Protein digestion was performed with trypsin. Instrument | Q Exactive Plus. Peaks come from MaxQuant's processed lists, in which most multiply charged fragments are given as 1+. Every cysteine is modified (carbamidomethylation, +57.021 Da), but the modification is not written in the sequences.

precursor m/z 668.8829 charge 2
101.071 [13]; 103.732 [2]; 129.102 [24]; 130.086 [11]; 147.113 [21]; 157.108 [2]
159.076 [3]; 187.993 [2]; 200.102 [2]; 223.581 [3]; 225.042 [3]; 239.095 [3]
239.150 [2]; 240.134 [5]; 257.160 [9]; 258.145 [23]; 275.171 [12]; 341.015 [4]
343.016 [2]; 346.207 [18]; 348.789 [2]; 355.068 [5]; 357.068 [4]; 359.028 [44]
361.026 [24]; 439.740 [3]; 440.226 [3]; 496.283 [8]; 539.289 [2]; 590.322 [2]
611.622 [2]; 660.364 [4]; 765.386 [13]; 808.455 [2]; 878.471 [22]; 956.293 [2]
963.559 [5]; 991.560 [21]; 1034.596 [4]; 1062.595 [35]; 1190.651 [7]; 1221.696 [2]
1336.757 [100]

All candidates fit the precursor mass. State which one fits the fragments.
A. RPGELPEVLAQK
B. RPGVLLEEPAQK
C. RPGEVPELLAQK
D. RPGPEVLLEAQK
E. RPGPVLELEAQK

It is C, RPGEVPELLAQK.

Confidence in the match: 0.99
Interpreted peaks:
101.071,Imm-Q
129.102,y1-H2O
130.086,y1-NH3
147.113,y1
200.102,internal-AQ
257.160,y2-H2O
258.145,y2-NH3
275.171,y2
346.207,y3
439.740,b8++
440.226,b4
496.283,b9++
539.289,b5
660.364,precursor-NH3++
765.386,b7
878.471,b8
963.559,a9
991.560,b9
1034.596,a10
1062.595,b10
1190.651,b11
1336.757,precursor